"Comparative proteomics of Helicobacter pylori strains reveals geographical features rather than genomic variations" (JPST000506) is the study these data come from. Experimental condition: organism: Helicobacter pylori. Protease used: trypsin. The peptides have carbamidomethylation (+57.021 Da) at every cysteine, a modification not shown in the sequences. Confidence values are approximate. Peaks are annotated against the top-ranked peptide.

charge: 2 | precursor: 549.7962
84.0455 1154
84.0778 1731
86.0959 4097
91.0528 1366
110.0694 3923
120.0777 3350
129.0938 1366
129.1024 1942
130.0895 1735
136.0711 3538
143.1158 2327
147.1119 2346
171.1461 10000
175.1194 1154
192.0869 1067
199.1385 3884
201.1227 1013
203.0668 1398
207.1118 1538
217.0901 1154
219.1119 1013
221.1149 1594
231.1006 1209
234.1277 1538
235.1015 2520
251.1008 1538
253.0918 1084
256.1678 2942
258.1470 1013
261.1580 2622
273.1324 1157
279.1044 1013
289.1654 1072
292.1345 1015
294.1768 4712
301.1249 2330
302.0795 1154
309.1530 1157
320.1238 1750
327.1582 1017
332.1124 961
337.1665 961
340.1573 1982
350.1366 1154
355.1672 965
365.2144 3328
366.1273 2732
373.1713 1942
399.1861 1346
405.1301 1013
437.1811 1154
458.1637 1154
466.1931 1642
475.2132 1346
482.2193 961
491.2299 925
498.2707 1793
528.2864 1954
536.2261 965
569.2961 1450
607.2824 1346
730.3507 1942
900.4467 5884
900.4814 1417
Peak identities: y1 +K at 147.1119; y2 +F at 294.1768; y3 +A at 365.2144; y4 +Y at 528.2864; y6 +SD at 730.3507; y8 +GI at 900.4467; b2 +VV at 199.1385; b3 +G at 256.1678; y1-H2O at 129.1024; y1-NH3 at 130.0895; a2 at 171.1461; internal-GIS at 258.1470; internal-DYA at 350.1366; internal-SDY at 366.1273; internal-GISD at 373.1713; immonium K-NH3 at 84.0778; immonium L/I at 86.0959
Top candidate: VVGISDYAFK [very high, 99%]
Elemental formula: C52H79N11O15
Calculated mass: 1097.5757 Da
Precursor error: +1.9 ppm
Share of listed intensity explained: 43%
Precursor neutral mass: 1097.578 Da
Residues whose order the peaks leave open: S5-D6